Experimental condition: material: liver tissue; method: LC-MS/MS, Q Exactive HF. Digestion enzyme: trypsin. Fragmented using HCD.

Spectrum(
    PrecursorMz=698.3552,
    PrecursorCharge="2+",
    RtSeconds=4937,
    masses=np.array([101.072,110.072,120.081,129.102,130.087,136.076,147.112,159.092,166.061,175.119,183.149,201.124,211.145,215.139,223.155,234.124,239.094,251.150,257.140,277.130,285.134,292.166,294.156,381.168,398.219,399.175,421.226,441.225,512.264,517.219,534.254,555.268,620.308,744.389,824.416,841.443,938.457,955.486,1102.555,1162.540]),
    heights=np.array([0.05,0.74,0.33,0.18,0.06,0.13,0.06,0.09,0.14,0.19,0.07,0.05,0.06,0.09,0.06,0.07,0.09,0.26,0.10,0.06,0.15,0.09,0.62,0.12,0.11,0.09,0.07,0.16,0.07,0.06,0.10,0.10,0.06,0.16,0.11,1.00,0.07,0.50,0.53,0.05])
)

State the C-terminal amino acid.
The residue is arginine (R).

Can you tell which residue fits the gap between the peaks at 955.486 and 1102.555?
That is a gap of 147.069, so it matches phenylalanine (F) (residue mass 147.068).

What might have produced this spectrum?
{"[Carbamyl]-IHFNPPLPMMR": 0.99}

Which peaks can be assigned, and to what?
110.072 = H immonium; 120.081 = F immonium; 129.102 = a1+; 175.119 = y1+; 183.149 = internal-PL-CO; 211.145 = internal-PL; 257.140 = internal-HF-CO; 285.134 = internal-HF; 294.156 = b2+; 399.175 = internal-HFN; 421.226 = y7++; 441.225 = b3+; 534.254 = y4+; 555.268 = b4+; 620.308 = y10++; 744.389 = y6+; 824.416 = y7-NH3+; 841.443 = y7+; 938.457 = y8-NH3+; 955.486 = y8+; 1102.555 = y9+

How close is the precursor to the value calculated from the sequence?
A theoretical m/z of 698.3548 puts the error at +0.5 ppm.

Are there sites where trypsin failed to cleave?
No missed cleavages.

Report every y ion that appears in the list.
y1, y4, y6, y7, y8, y9 and y10.